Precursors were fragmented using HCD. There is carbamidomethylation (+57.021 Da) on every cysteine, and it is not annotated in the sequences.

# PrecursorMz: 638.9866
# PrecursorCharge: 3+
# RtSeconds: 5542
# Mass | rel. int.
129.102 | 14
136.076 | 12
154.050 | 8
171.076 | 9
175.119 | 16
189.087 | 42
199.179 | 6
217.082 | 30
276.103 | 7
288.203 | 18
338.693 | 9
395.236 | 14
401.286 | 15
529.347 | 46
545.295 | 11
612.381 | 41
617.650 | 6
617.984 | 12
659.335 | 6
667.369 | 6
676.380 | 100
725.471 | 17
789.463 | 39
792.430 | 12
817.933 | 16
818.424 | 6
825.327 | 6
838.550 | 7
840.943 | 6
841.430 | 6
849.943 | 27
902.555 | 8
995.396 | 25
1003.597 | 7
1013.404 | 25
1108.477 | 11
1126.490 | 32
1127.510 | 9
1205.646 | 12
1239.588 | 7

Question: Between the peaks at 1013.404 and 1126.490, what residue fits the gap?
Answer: That is a gap of 113.086, so it matches leucine or isoleucine (L/I) (residue mass 113.084).

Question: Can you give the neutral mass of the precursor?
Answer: By the relation M = (m/z − 1.00728) × 3, M is 1913.938 Da.

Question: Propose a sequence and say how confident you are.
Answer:
1. SEDSYKDSTLIM[Oxidation]QLLR, secure

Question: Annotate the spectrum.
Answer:
m/z 676.380: y5
m/z 529.347: y4
m/z 189.087: a2
m/z 612.381: y5-CH4SO
m/z 789.463: y6
m/z 1126.490: b10
m/z 217.082: b2
m/z 849.943: y14(2+)
m/z 995.396: b9-H2O
m/z 1013.404: b9
m/z 288.203: y2
m/z 725.471: y6-CH4SO
m/z 175.119: y1
m/z 401.286: y3
m/z 395.236: y6(2+)
m/z 792.430: y13(2+)
m/z 1205.646: y10
m/z 136.076: imm Y
m/z 617.984: p-CH4SO(3+) 13C
m/z 1108.477: b10-H2O
m/z 338.693: y5(2+)
m/z 902.555: y7
m/z 1239.588: b11
m/z 838.550: y7-CH4SO
m/z 1003.597: y8
m/z 276.103: M[Oxidation]Q internal
m/z 825.327: b7
m/z 841.430: y14-NH3(2+)
m/z 617.650: p-CH4SO(3+)
m/z 840.943: y14-H2O(2+)